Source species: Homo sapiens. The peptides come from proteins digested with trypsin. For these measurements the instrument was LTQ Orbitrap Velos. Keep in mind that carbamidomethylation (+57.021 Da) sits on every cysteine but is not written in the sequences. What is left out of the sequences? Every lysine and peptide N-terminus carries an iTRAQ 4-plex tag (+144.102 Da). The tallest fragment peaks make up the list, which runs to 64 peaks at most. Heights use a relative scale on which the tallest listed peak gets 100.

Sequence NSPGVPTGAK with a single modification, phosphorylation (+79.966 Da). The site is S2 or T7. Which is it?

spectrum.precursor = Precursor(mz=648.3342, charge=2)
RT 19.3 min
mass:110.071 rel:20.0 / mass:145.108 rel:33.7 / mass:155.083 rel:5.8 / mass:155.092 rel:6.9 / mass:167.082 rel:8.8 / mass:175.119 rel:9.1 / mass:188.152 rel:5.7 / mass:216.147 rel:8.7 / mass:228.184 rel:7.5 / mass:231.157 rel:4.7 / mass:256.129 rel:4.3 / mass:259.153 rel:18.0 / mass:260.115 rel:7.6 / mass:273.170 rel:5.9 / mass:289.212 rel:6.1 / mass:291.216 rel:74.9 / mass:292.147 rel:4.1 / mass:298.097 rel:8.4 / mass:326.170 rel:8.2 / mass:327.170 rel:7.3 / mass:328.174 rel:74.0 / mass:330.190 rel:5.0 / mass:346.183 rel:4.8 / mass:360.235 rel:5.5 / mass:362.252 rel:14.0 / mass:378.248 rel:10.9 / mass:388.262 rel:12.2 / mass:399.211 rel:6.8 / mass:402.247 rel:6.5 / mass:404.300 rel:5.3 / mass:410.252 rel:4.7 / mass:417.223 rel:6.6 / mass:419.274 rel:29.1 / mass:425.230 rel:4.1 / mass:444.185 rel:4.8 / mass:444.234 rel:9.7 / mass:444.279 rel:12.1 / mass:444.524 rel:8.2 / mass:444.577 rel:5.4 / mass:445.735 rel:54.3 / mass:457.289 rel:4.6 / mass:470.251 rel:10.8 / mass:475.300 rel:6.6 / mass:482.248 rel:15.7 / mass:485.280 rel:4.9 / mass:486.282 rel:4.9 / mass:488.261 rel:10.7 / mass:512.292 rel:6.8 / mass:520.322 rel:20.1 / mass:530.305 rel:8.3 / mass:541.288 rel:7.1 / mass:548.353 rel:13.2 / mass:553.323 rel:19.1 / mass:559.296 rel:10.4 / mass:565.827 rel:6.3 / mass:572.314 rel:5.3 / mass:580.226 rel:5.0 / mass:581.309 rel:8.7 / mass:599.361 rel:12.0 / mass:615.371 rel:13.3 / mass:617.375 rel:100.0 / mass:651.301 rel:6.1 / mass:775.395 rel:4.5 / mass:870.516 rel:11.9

The modification is located at S2, i.e. NS[Phospho]PGVPTGAK. The site that agrees with y4+ at 520.322, y5+ at 617.375 and y8+ at 870.516 is S2 and not T7.

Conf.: very high, 99%
Peak identities: 617.375 y5+, 291.216 y1+, 328.174 b2-H3PO4+, 145.108 whole tag, 419.274 y3+, 520.322 y4+, 259.153 b1+, 482.248 b4-H3PO4+, 362.252 y2+, 599.361 y5-H2O+, 870.516 y8+, 327.170 int(PTGA), 402.247 y3-NH3+, 155.083 int(PG), 580.226 b4+, 231.157 a1+, 256.129 int(PTG), 425.230 b3-H3PO4+